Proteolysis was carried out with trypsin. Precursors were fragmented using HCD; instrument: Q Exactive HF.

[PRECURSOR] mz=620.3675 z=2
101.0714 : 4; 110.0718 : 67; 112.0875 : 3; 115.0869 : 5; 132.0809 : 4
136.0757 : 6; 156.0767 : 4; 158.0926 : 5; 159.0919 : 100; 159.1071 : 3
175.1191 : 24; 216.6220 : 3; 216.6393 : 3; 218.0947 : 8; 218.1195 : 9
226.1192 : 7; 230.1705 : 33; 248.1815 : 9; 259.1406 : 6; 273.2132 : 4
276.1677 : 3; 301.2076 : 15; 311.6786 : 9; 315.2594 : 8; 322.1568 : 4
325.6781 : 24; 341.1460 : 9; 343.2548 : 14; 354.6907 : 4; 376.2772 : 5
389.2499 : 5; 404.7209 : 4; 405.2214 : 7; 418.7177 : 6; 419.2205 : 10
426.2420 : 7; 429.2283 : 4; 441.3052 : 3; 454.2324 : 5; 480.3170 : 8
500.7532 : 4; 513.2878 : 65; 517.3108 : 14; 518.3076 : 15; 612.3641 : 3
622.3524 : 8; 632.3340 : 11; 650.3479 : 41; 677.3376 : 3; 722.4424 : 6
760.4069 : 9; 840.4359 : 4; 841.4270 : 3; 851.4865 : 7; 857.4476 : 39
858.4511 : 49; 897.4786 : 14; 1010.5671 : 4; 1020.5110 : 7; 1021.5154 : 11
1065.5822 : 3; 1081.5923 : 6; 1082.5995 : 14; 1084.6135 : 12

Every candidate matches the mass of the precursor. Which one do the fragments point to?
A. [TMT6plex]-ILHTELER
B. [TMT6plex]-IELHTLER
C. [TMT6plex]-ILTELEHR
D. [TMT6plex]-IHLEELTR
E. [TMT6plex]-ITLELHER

Selected: D, [TMT6plex]-IHLEELTR. Counting the matched b and y ions gives 3 for A, 4 for B, 3 for C, 10 for D and 3 for E.

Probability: 99%
Marked peaks:
imm(H)	110.07
imm(R-17)	112.09
y1-17	158.09
y1	175.12
cleaved tag	230.17
y2-17	259.14
y2	276.17
a1	315.26
b1	343.25
y3	389.25
b5^2	426.24
b2	480.32
b4	722.44
y6	760.41
b5	851.49
y7	897.48
Likely also present: [TMT6plex]-APDHWYPQDLQTR [z=3] - b3 513.29, y4 517.31, y5 632.33, b4 650.35, y7 857.45, y8 1020.51